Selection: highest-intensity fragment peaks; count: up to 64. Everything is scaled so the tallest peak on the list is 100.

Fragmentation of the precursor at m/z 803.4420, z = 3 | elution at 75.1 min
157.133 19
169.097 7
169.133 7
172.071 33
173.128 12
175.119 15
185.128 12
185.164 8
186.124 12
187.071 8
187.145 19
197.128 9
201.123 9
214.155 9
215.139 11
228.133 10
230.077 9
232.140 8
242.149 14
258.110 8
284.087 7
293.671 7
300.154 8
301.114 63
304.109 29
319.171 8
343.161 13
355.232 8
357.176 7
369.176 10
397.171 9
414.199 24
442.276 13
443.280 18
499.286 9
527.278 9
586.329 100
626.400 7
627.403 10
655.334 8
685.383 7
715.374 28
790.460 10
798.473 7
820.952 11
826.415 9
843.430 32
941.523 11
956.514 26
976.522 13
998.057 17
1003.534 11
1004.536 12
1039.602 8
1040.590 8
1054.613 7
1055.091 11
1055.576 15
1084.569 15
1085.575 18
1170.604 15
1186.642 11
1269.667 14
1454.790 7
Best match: NGEILQISVGKVDVIQEPGLSGR (firm)
Modifications: none; Calculated mass: 2407.3071 Da; Precursor mass error: -1.2 ppm; Bonds covered: 17 of 22; Protein's organism: Bos taurus; Neutral mass: 2407.304 Da
Identified fragments: 175.119: y1 | 232.140: y2 | 319.171: y3 | 586.329: y6 | 293.671: y6^2+ | 715.374: y7 | 843.430: y8 | 956.514: y9 | 1055.576: y10 | 1170.604: y11 | 1269.667: y12 | 1454.790: y14 | 820.952: y16^2+ | 941.523: y18^2+ | 998.057: y19^2+ | 1054.613: y20^2+ | 172.071: b2 | 301.114: b3 | 414.199: b4 | 527.278: b5 | 655.334: b6 | 826.415: y8-17 | 284.087: b3-17 | 397.171: b4-17 | 499.286: a5 | 173.128: internal IS-28 | 186.124: internal GK | 187.071: internal GE | 201.123: internal IS | 214.155: internal LQ-28 | 242.149: internal LQ | 258.110: internal QE | 300.154: internal GEI | 355.232: internal ILQ

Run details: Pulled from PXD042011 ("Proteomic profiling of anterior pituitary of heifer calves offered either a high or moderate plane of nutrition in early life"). Organism(s): Bos taurus. Conditions of this sample: material: anterior pituitary; treatment: high plane of nutrition; time: 21 weeks of age. Proteolytic enzyme: trypsin. MS/MS on Q Exactive HF, fragmentation by HCD.